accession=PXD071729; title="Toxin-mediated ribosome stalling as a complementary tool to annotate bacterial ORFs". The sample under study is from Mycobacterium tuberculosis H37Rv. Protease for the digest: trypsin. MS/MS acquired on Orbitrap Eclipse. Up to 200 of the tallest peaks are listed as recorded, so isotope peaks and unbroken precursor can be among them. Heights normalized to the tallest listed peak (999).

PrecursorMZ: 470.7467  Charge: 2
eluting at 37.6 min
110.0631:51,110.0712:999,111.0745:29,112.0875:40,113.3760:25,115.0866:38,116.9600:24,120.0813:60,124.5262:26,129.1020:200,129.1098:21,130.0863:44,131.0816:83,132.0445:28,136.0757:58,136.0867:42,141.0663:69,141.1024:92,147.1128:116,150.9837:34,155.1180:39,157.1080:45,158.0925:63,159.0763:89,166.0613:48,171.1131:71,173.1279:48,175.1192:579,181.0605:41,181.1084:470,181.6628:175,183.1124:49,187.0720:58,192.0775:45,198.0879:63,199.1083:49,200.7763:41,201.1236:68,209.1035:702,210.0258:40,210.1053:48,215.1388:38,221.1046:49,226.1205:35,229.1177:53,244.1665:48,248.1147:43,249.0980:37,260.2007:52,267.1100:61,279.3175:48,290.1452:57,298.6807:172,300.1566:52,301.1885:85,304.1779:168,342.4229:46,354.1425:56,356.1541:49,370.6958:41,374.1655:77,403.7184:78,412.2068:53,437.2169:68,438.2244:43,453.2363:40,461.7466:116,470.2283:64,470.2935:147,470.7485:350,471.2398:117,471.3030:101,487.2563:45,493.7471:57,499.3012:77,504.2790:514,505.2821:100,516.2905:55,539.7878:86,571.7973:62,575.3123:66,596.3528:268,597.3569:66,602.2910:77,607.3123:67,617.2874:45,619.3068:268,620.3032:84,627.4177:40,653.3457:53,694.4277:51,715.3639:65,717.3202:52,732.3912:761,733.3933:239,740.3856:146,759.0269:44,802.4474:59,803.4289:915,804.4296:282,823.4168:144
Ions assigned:
y1: 175.1192
y2: 290.1452
y4: 504.2790
y5: 619.3068
y6: 732.3912
y7: 803.4289
b2: 209.1035
b4: 437.2169
y1-H2O: 157.1080
y1-NH3: 158.0925
y3-NH3: 374.1655
y4-NH3: 487.2563
y6-NH3: 715.3639
b3-H2O: 304.1779
a2: 181.1084
prec-H2O++: 461.7466
prec++: 470.7485
internal ID-CO: 201.1236
internal LT: 215.1388
internal ID: 229.1177
internal AID: 300.1566
imm. H: 110.0712
imm. R-NH3: 112.0875
imm. H 13C: 111.0745
b2 13C: 210.1053
b4 13C: 438.2244
y4 13C: 505.2821
y6 13C: 733.3933
y7 13C: 804.4296
Best hit: HAIDLTDR
Assignment confidence: 0.99
Alternative assignments: none close
PTMs: none
Formula: C39H65N13O14
Calculated monoisotopic mass: 939.4774 Da
Bond coverage: 6 of 7
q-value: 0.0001